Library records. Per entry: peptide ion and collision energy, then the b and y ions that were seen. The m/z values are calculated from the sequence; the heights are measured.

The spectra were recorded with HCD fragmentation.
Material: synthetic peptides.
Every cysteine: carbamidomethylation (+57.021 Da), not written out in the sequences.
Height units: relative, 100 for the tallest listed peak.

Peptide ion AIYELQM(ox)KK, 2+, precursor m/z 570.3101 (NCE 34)
(1068.576 1) <y8>,
(955.492 100) <y7>,
(792.428 58) <y6>,
(663.386 69) <y5>,
(590.318 2) <b5>,
(550.302 21) <y4>,
(534.792 9) <y8²⁺>,
(478.250 69) <y7²⁺>,
(477.234 11) <b4>,
(422.243 31) <y3>,
(396.718 8) <y6²⁺>,
(348.192 12) <b3>,
(332.197 8) <y5²⁺>,
(275.208 14) <y2>,
(185.128 65) <b2>,
(147.113 14) <y1>

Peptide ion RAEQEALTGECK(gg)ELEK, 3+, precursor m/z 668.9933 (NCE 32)
(1320.646 5) <y10>,
(1245.553 4) <b11>,
(1207.562 36) <y9>,
(1106.515 38) <y8>,
(1085.522 9) <b10>,
(1049.493 16) <y7>,
(956.480 9) <b9>,
(920.451 25) <y6>,
(899.458 13) <b8>,
(865.412 2) <b14²⁺>,
(798.410 47) <b7>,
(760.420 11) <y5>,
(685.326 100) <b6>,
(660.827 2) <y10²⁺>,
(614.289 65) <b5>,
(604.285 10) <y9²⁺>,
(553.761 7) <y8²⁺>,
(525.250 4) <y7²⁺>,
(518.282 11) <y4>,
(485.247 20) <b4>,
(460.729 7) <y6²⁺>,
(450.233 10) <b8²⁺>,
(389.239 8) <y3>,
(357.188 8) <b3>,
(343.167 11) <b6²⁺>,
(307.648 13) <b5²⁺>,
(276.155 8) <y2>,
(243.127 2) <b4²⁺>,
(228.146 2) <b2>,
(147.113 12) <y1>

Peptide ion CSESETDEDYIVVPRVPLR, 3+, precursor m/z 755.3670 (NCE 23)
(1052.531 14) <y18²⁺>,
(1009.015 52) <y17²⁺>,
(944.494 100) <y16²⁺>,
(900.978 43) <y15²⁺>,
(836.457 94) <y14²⁺>,
(785.933 34) <y13²⁺>,
(728.420 19) <y12²⁺>,
(663.898 10) <y11²⁺>,
(606.385 17) <y10²⁺>,
(593.187 13) <b5>,
(524.853 3) <y9²⁺>,
(464.145 12) <b4>,
(418.777 11) <y7²⁺>,
(377.113 36) <b3>,
(369.243 4) <y6²⁺>,
(248.070 39) <b2>,
(175.119 3) <y1>

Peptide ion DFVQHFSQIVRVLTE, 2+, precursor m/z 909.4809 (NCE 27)
(1456.791 5) <y12>,
(1328.732 18) <y11>,
(1201.600 15) <b10>,
(1191.673 43) <y10>,
(1102.532 11) <b9>,
(1044.605 49) <y9>,
(989.448 10) <b8>,
(957.573 12) <y8>,
(861.389 9) <b7>,
(851.967 27) <y14²⁺>,
(835.954 50) <b14²⁺>,
(829.514 19) <y7>,
(785.430 100) <b13²⁺>,
(778.433 24) <y13²⁺>,
(774.357 30) <b6>,
(728.888 84) <b12²⁺>,
(716.430 23) <y6>,
(679.354 27) <b11²⁺>,
(664.870 49) <y11²⁺>,
(627.289 40) <b5>,
(617.362 42) <y5>,
(490.230 8) <b4>,
(362.171 30) <b3>,
(263.103 35) <b2>,
(249.108 22) <y2>,
(148.060 10) <y1>

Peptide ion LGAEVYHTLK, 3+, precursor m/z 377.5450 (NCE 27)
(889.478 41) <y7>,
(760.435 70) <y6>,
(661.367 100) <y5>,
(509.272 72) <y9²⁺>,
(498.303 45) <y4>,
(480.761 25) <y8²⁺>,
(445.243 27) <y7²⁺>,
(380.721 18) <y6²⁺>,
(371.193 3) <b4>,
(361.245 37) <y3>,
(331.187 9) <y5²⁺>,
(260.197 41) <y2>,
(249.655 4) <y4²⁺>,
(242.150 6) <b3>,
(171.113 28) <b2>,
(147.113 62) <y1>

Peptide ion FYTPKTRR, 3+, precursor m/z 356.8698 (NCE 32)
(657.415 19) <y5>,
(560.363 10) <y4>,
(461.267 38) <y7²⁺>,
(432.268 11) <y3>,
(379.735 54) <y6²⁺>,
(329.211 100) <y5²⁺>,
(311.139 3) <b2>,
(280.685 3) <y4²⁺>,
(175.119 44) <y1>

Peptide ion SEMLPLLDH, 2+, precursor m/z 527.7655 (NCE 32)
(838.449 19) <y7>,
(707.409 20) <y6>,
(594.325 100) <y5>,
(497.272 8) <y4>,
(461.206 2) <b4>,
(384.188 23) <y3>,
(348.122 43) <b3>,
(297.666 11) <y5²⁺>,
(271.104 27) <y2>,
(217.082 90) <b2>,
(156.077 19) <y1>

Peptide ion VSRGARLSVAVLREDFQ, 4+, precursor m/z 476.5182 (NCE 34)
(586.332 6) <b16³⁺>,
(548.833 3) <b11²⁺>,
(537.309 100) <b15³⁺>,
(499.299 9) <b10²⁺>,
(498.967 2) <b14³⁺>,
(463.780 3) <b9²⁺>,
(455.953 2) <b13³⁺>,
(414.246 1) <b8²⁺>,
(314.188 1) <b6²⁺>,
(147.076 5) <y1>

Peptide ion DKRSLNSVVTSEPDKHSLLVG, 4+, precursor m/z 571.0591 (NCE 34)
(1094.584 3) <y10>,
(999.558 11) <b9>,
(997.519 6) <b18²⁺>,
(965.541 5) <y9>,
(941.499 5) <y18²⁺>,
(940.977 7) <b17²⁺>,
(900.490 24) <b8>,
(828.931 3) <b15²⁺>,
(801.421 10) <b7>,
(784.420 6) <y15²⁺>,
(764.884 3) <b14²⁺>,
(714.389 11) <b6>,
(703.043 4) <b19³⁺>,
(691.370 5) <y13²⁺>,
(665.348 12) <b18³⁺>,
(658.844 18) <b12²⁺>,
(641.836 4) <y12²⁺>,
(628.002 52) <y18³⁺>,
(627.654 52) <b17³⁺>,
(625.367 2) <y6>,
(600.346 8) <b5>,
(598.643 11) <b16³⁺>,
(594.323 13) <b11²⁺>,
(591.312 5) <y11²⁺>,
(550.807 25) <b10²⁺>,
(523.282 3) <y15³⁺>,
(500.283 55) <b9²⁺>,
(494.272 3) <y14³⁺>,
(487.262 21) <b4>,
(483.274 17) <y9²⁺>,
(450.749 100) <b8²⁺>,
(401.214 30) <b7²⁺>,
(400.230 6) <b3>,
(377.235 2) <y7²⁺>,
(367.540 1) <b10³⁺>,
(357.698 8) <b6²⁺>,
(300.677 2) <b5²⁺>,
(288.192 5) <y3>,
(244.129 4) <b2>,
(175.108 91) <y2>

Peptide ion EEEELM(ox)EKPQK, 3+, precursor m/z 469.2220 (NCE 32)
(1018.524 2) <y8>,
(889.481 10) <y7>,
(776.397 30) <y6>,
(638.808 5) <y10²⁺>,
(630.262 5) <b5>,
(629.362 42) <y5>,
(574.287 37) <y9²⁺>,
(509.766 34) <y8²⁺>,
(500.319 32) <y4>,
(445.244 100) <y7²⁺>,
(388.702 80) <y6²⁺>,
(388.135 3) <b3>,
(372.224 93) <y3>,
(315.184 4) <y5²⁺>,
(275.171 7) <y2>,
(259.092 41) <b2>,
(250.663 4) <y4²⁺>,
(186.616 2) <y3²⁺>,
(147.113 39) <y1>

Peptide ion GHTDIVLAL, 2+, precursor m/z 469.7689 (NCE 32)
(736.399 27) <b7>,
(623.315 100) <b6>,
(524.246 61) <b5>,
(411.162 29) <b4>,
(316.223 2) <y3>,
(312.161 3) <b6²⁺>,
(296.135 7) <b3>,
(203.139 47) <y2>,
(195.088 15) <b2>,
(132.102 71) <y1>